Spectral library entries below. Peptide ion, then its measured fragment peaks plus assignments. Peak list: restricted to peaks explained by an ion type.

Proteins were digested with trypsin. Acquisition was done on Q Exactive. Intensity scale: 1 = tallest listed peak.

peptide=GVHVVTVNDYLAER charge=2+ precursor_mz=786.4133
110.070/0.251 imm. H
129.102/0.023 a2+
175.119/0.082 y1+
209.140/0.117 int. VH-CO
237.135/0.130 int. VH
276.146/0.228 b3-H2O+
294.156/0.639 b3+
336.203/0.033 int. VHV
365.230/0.081 a4+
393.225/0.235 b4+
464.299/0.017 a5+
488.285/0.013 y4+
492.294/0.063 b5+
575.331/0.026 b6-H2O+
593.338/0.015 b6+
651.346/0.281 y5+
674.397/0.014 b7-H2O+
766.372/0.036 y6+
880.418/0.149 y7+
979.484/0.161 y8+
1080.533/0.620 y9+
1179.601/1.000 y10+
1278.671/0.482 y11+
1415.728/0.032 y12+
Confidence: high